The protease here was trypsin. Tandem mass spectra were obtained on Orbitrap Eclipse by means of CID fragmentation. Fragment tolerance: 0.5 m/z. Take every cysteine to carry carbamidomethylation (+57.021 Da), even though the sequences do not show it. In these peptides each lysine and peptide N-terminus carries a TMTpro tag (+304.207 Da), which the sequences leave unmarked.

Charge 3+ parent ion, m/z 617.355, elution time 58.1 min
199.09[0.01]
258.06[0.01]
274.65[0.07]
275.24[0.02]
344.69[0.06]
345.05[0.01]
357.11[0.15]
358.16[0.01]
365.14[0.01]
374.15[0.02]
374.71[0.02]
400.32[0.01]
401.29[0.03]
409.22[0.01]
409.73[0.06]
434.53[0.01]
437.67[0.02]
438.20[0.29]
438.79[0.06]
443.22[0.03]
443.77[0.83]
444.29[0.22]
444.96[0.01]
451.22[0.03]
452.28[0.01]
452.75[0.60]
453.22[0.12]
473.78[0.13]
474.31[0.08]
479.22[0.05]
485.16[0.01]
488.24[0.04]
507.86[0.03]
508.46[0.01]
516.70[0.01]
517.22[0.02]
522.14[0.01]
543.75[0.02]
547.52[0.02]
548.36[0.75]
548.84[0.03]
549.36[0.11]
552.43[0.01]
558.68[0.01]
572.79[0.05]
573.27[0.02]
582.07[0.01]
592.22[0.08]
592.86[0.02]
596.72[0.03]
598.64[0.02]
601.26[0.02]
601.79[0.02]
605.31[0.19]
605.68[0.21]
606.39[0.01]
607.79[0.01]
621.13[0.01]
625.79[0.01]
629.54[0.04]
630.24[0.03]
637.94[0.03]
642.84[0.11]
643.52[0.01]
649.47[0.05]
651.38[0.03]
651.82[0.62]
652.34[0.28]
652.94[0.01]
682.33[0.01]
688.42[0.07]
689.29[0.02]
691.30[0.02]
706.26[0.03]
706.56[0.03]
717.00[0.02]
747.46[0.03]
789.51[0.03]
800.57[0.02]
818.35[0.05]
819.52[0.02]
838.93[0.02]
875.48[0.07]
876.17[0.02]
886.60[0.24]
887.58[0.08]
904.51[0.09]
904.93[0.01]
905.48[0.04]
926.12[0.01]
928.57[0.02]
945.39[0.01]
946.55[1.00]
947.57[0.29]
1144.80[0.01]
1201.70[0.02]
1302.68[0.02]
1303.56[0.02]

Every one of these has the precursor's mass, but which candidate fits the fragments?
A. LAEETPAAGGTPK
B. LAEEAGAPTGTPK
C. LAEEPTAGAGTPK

Candidate B: LAEEAGAPTGTPK. Totals of matched b and y ions: 14 for A, 18 for B and 14 for C.

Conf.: almost certain
Labelled peaks:
946.55  b7
443.77  y6-H2O++
548.36  y2
651.82  b11++
452.75  y6++
438.20  b6++
947.57  b7 13C
886.60  y6-H2O
473.78  b7++
642.84  b11-H2O++
904.51  y6
887.58  y6-H2O 13C
592.22  b10-H2O++
875.48  b6
274.65  y2++
688.42  y4-H2O
649.47  y3
572.79  b9++
818.35  b5
488.24  y7++
789.51  y5-H2O
706.26  y4
451.22  y1
747.46  b4
1302.68  b11
1201.70  b10
689.29  y4-H2O 13C
800.57  b5-H2O
819.52  b5 13C
1303.56  b11 13C